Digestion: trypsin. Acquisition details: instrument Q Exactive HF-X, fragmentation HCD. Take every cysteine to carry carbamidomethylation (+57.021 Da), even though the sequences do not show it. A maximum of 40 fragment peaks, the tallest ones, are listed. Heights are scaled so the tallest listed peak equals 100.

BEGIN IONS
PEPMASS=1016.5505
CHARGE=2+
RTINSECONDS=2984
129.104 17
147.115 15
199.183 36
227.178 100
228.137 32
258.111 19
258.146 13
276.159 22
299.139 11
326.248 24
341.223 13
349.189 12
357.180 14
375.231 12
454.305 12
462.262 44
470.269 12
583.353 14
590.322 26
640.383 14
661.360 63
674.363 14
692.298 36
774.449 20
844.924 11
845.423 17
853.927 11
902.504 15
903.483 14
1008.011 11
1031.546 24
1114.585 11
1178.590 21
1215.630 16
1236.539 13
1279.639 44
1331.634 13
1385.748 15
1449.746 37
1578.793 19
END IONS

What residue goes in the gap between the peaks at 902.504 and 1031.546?
The peaks are 129.042 apart, matching glutamate (E) with residue mass 129.043.

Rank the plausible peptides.
ILVQEGLTM[Oxidation]EQIAQSVEK, probability 99%

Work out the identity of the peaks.
y1-H2O 129.104
y1 147.115
a2 199.183
b2 227.178
int VQ 228.137
int QE 258.111
y2-H2O 258.146
y2 276.159
b3 326.248
int LVQ 341.223
int VQE 357.180
y3 375.231
b4 454.305
y4 462.262
int LVQE 470.269
b5 583.353
y5 590.322
y6 661.360
y7 774.449
y15-H2O++ 844.924
y15-NH3++ 845.423
y15++ 853.927
y8 902.504
y9 1031.546
y10-CH4SO 1114.585
y10 1178.590
y11-CH4SO 1215.630
y11 1279.639
y13-CH4SO 1385.748
y13 1449.746
y14 1578.793

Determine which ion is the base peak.
You are looking at b2 at m/z 227.178, which corresponds to the first 2 residues (IL), charge 1+.

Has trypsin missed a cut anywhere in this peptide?
Zero missed sites.

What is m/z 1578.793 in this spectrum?
Ion: y14. m/z: 1578.793. Corresponds to the last 14 residues (EGLTMEQIAQSVEK), charge 1+.